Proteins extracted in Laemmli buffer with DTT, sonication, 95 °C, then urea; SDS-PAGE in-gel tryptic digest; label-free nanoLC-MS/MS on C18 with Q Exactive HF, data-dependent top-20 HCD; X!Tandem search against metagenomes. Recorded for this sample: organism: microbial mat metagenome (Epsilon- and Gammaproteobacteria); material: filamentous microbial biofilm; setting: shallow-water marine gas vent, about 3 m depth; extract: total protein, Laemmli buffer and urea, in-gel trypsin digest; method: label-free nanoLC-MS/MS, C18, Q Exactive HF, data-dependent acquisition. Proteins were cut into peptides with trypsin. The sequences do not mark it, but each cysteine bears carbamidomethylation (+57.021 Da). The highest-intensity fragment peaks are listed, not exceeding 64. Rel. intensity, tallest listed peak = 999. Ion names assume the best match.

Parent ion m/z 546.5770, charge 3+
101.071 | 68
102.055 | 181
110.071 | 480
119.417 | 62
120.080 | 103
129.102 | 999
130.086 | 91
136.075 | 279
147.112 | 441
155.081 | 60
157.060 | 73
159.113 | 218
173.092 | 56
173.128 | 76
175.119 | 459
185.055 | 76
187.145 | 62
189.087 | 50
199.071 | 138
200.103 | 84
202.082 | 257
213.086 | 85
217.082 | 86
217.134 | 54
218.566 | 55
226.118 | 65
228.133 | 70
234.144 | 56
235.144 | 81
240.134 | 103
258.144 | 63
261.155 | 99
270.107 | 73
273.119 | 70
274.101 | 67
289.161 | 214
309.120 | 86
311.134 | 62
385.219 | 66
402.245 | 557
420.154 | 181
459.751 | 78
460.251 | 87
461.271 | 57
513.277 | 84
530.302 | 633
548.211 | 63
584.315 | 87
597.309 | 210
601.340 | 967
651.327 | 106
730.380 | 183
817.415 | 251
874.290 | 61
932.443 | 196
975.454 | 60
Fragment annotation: 175.12 y1+, 289.16 y2+, 402.25 y3+, 530.30 y4+, 601.34 y5+, 730.38 y6+, 817.42 y7+, 932.44 y8+, 202.08 b2+, 273.12 b3+, 420.15 b4+, 548.21 b5+, 385.22 y3-NH3+, 513.28 y4-NH3+, 584.32 y5-NH3+, 185.06 b2-NH3+, 189.09 internal-SE-CO, 199.07 internal-SE-H2O, 200.10 internal-AQ, 217.08 internal-SE, 228.13 internal-IN, 274.10 internal-SAD, 101.07 imm Q, 102.06 imm E
Peptide: SNAM[Oxidation]QSADSEAQINR
Estimated confidence: 99%
Modified residues: oxidation on M4; Molecular formula: C62H104N22O28S; Calculated monoisotopic mass: 1636.7111 Da; Intensity explained: 53%; Bonds covered: 12 of 14; Measured neutral mass: 1636.709 Da